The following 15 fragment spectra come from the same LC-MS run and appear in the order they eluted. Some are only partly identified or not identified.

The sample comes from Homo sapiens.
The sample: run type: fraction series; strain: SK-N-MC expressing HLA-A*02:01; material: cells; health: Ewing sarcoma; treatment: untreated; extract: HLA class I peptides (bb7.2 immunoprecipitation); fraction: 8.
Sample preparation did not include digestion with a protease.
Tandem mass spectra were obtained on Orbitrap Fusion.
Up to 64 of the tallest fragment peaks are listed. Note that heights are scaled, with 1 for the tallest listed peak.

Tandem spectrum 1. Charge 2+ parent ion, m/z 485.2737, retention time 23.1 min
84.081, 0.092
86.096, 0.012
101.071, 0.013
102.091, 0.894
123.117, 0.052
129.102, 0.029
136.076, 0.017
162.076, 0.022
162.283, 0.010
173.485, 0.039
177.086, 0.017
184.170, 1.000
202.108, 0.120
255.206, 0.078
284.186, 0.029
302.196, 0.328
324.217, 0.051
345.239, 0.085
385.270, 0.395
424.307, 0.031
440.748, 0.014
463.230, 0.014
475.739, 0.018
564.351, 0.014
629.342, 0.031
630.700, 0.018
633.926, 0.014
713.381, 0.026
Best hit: no peptide assigned

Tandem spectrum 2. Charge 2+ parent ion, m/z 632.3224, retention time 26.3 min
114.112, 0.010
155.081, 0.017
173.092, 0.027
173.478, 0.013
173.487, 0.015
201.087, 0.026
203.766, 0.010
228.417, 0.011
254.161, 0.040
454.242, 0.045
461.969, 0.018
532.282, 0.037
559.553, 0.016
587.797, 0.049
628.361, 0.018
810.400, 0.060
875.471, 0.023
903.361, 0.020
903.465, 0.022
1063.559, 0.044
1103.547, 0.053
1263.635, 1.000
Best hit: no peptide assigned

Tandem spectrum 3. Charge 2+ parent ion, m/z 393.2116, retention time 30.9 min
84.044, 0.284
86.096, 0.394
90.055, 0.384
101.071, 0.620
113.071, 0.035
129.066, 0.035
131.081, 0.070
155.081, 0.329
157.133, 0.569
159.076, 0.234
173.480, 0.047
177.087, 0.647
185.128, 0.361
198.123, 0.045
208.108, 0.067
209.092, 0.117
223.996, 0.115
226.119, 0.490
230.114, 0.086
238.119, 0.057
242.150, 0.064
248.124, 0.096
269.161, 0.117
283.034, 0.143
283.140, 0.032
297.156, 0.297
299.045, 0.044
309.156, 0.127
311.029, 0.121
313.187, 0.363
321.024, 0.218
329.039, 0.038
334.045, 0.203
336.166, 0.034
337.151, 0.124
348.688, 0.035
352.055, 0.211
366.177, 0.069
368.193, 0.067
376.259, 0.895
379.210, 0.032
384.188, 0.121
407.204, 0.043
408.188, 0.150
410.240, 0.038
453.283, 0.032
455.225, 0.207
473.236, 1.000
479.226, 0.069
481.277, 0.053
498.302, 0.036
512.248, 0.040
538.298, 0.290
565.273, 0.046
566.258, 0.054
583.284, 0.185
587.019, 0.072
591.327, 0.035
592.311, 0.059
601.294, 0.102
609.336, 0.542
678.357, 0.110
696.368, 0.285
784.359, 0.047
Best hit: ALQPGAASA 0.90; LAQPQASA 0.05
The evidence is split between these peptides.
Precursor error: +0.9 ppm
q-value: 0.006
Peak identities, taking the likeliest candidate: y1 90.06; y2 177.09; y3 248.12; y6 473.24; y7 601.29; b2 185.13; b3 313.19; b4 410.24; b6 538.30; b7 609.34; b8 696.37; y2-H2O 159.08; y3-H2O 230.11; y6-H2O 455.23; y7-H2O 583.28; b7-H2O 591.33; b7-NH3 592.31; b8-H2O 678.36; a2 157.13; int GA 129.07; int PG 155.08; int QP-CO 198.12; int QP 226.12; int LQ 242.15; int QPG 283.14; int PGAA 297.16; int PGAAS 384.19; Imm-Q-NH3 84.04; Imm-L/I 86.10; Imm-Q 101.07

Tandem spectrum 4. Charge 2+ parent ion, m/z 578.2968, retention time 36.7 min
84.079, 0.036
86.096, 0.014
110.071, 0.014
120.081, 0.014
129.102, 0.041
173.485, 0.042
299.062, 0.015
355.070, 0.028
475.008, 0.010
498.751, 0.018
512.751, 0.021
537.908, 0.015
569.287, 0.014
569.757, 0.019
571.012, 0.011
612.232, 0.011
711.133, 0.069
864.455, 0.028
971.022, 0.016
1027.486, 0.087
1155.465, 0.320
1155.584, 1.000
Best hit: no confident match

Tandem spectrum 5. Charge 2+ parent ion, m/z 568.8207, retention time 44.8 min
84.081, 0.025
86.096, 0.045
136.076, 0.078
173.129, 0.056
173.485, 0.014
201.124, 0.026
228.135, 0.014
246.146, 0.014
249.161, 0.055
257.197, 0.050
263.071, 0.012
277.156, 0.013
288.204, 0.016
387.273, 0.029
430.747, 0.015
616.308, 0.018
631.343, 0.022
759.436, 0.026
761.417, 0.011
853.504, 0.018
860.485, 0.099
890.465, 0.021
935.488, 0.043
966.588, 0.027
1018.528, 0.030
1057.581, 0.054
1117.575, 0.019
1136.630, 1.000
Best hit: YLTKEDLRV 0.90
Precursor error: +2.7 ppm
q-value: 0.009
Peak identities: y3 387.27; y5 631.34; y6 759.44; y7 860.49; y7++ 430.75; b2 277.16; a2 249.16; precursor 1136.63; Imm-K-NH3 84.08; Imm-L/I 86.10; Imm-Y 136.08

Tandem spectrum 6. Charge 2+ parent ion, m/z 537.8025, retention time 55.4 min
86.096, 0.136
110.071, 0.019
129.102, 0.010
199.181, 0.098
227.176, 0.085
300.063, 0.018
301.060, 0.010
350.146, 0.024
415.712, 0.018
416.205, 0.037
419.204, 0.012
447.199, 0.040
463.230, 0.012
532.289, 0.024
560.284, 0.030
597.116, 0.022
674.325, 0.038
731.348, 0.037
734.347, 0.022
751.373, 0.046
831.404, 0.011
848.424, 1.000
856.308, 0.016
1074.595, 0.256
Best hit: ILPPDHLNGV 0.60; something unlisted 0.40
Peak identities: y7 751.37; y8 848.42; b2 227.18; y7-NH3 734.35; y8-NH3 831.40; y8-H2O++ 415.71; y8-NH3++ 416.21; a2 199.18; precursor 1074.60; int PDH 350.15; int PPDH 447.20; int PDHL 463.23; int PPDHL 560.28; int PPDHLN 674.33; Imm-L/I 86.10; Imm-H 110.07

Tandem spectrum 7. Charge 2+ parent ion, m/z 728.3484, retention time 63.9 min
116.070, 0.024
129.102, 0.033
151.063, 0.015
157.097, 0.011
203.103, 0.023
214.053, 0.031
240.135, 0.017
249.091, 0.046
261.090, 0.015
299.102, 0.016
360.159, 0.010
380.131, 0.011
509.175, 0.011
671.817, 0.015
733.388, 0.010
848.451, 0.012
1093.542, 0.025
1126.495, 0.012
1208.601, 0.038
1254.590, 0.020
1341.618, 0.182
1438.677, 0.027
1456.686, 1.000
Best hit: TM[Oxidation]MEVFLQEKSP 0.85; something unlisted 0.15
Precursor error: +2.5 ppm
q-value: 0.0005
Peak identities: y1 116.07; y2 203.10; y7 848.45; b2 249.09; b3 380.13; b4 509.18

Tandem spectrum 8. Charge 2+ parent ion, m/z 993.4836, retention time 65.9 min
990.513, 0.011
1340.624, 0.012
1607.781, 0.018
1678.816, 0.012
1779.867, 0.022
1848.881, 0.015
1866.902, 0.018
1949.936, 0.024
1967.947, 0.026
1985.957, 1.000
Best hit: TMM[Oxidation]EVFLQEKSPAVATST 0.45; TM[Oxidation]MEVFLQEKSPAVATST 0.45
The doubt is over which residue is modified.
Peak identities, taking the likeliest candidate: y10 990.51; b11 1340.62; b14 1607.78; b15 1678.82; b16 1779.87; b17 1866.90; b17-H2O 1848.88; precursor 1985.96

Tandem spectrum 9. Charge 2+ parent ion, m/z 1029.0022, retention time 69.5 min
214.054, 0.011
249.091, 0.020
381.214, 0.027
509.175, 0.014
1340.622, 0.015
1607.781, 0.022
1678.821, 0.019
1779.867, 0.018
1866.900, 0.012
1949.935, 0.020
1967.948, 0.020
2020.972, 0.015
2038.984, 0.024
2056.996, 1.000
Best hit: TM[Oxidation]MEVFLQEKSPAVATSTA 0.85; something unlisted 0.15
Precursor error: +2.0 ppm
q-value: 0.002
Peak identities: b2 249.09; b4 509.18; b11 1340.62; b14 1607.78; b15 1678.82; b16 1779.87; b17 1866.90; b18 1967.95; b18-H2O 1949.94; precursor 2057.00

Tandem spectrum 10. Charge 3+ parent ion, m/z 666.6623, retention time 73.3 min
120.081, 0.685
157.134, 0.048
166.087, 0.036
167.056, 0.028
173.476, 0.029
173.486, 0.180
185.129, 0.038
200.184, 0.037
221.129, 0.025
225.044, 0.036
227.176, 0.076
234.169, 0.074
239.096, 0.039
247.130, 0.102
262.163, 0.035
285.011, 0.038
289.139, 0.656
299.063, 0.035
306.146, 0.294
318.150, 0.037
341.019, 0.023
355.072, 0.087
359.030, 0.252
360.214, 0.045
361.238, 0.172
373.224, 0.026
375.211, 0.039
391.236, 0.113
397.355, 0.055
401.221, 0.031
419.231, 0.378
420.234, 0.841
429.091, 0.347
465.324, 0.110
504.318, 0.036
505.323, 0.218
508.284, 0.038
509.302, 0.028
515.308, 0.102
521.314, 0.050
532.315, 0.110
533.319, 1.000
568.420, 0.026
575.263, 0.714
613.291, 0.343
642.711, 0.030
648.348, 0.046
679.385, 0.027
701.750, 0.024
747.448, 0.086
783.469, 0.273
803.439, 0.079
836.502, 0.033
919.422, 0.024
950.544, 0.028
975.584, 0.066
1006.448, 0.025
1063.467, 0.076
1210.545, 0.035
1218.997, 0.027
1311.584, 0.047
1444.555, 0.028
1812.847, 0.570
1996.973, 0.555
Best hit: unidentified

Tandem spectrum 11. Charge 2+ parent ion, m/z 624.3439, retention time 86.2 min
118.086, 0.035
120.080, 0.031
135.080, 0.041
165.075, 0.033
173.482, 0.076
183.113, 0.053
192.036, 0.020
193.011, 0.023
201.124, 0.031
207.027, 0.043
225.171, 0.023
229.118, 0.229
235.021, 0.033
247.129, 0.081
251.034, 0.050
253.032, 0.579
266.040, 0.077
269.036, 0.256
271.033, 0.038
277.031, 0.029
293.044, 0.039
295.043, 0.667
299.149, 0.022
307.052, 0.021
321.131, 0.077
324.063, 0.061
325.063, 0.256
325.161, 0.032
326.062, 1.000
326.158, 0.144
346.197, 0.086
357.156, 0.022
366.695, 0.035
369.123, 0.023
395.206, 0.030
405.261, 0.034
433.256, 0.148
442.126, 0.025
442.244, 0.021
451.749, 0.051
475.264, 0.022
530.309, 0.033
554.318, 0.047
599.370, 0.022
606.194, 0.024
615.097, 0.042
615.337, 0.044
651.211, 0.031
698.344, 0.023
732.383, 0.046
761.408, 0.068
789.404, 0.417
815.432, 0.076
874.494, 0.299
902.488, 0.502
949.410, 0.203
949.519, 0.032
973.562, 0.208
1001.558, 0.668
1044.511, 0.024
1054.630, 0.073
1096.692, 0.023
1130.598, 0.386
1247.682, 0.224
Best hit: unassigned

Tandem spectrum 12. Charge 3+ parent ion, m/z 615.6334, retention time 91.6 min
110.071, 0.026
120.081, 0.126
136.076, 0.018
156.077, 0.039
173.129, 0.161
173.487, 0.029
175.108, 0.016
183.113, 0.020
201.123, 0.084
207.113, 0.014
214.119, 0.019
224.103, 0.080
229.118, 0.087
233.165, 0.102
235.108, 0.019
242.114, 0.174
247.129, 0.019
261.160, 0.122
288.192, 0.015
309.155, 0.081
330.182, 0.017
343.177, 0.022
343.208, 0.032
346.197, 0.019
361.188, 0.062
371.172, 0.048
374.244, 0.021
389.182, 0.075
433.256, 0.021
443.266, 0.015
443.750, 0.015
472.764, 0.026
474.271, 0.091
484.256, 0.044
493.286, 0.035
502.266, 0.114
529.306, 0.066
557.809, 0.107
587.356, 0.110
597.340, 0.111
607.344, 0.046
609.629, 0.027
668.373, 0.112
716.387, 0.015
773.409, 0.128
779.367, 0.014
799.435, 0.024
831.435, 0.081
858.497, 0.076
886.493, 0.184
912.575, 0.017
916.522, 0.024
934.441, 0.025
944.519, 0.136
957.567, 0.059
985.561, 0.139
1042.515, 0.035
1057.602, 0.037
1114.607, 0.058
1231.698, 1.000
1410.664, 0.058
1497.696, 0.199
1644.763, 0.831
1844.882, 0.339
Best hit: SLFSTDFLDGHDLQLH 0.90
Precursor error: +2.3 ppm
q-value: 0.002
Peak identities: y1 156.08; y8 934.44; y12 1410.66; y13 1497.70; y14 1644.76; b2 201.12; b2-H2O 183.11; b3-H2O 330.18; a2 173.13; precursor-H2O+++ 609.63; precursor 1844.88; Imm-H 110.07; Imm-F 120.08

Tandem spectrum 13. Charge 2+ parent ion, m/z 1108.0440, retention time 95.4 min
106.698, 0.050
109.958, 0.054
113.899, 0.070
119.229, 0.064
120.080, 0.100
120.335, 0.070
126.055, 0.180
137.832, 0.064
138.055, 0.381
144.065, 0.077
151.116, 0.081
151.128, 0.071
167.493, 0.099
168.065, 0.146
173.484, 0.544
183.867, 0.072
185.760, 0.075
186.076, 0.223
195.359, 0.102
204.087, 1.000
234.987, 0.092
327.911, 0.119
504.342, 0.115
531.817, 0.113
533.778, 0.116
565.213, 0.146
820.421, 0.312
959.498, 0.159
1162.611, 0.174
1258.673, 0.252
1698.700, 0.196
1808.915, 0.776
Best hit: not identified

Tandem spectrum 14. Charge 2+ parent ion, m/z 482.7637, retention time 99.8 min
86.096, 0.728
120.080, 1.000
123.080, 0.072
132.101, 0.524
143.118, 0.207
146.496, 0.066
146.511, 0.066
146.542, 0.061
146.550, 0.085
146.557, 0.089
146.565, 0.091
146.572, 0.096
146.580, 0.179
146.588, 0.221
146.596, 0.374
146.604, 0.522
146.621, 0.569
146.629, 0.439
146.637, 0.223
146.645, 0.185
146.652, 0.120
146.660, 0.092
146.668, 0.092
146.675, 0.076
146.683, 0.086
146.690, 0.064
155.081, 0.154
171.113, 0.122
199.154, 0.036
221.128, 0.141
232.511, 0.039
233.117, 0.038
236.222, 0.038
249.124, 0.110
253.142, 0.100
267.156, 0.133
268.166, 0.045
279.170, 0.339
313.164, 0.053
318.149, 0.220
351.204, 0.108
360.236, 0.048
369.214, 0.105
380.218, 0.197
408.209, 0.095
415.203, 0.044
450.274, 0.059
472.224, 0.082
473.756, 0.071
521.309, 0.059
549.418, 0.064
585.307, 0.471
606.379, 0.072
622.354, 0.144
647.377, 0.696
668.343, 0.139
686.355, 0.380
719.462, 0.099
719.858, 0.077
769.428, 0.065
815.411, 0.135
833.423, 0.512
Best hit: GIM[Oxidation]PLTGFI 0.90
Precursor error: +3.0 ppm
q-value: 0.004
Peak identities: y1 132.10; y2 279.17; y6 647.38; b2 171.11; b3 318.15; b4 415.20; b7 686.36; b8 833.42; b4-CH4SO 351.20; b7-CH4SO 622.35; b7-H2O 668.34; b8-CH4SO 769.43; b8-H2O 815.41; a2 143.12; precursor-H2O++ 473.76; int PLTG 369.21; Imm-L/I 86.10; Imm-F 120.08

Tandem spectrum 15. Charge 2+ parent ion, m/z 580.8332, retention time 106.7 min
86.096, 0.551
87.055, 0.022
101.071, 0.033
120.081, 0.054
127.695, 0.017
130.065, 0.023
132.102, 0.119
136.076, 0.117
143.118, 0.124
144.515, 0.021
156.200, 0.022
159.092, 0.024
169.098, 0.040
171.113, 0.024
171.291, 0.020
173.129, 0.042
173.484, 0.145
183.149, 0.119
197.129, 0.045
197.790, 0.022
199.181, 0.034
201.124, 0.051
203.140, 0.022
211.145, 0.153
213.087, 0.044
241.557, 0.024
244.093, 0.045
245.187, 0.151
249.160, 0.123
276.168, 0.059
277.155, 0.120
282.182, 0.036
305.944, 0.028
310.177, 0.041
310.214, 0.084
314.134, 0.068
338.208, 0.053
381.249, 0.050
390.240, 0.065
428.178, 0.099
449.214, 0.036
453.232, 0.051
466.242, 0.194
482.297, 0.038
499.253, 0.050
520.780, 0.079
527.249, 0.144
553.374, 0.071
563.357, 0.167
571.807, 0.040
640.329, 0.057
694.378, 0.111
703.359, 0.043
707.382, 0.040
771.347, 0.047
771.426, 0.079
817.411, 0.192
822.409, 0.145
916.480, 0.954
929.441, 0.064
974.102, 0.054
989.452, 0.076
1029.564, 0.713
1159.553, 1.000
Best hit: YLLPDTNVLL 0.95
Precursor error: +2.6 ppm
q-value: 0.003
Peak identities: y1 132.10; y2 245.19; y7 771.43; b2 277.16; b3 390.24; b7 817.41; b8 916.48; b9 1029.56; a2 249.16; int LP-CO 183.15; int LP 211.15; int PD 213.09; int PDT 314.13; int PDTN 428.18; int PDTNV 527.25; int PDTNVL 640.33; Imm-L/I 86.10; Imm-N 87.06; Imm-Y 136.08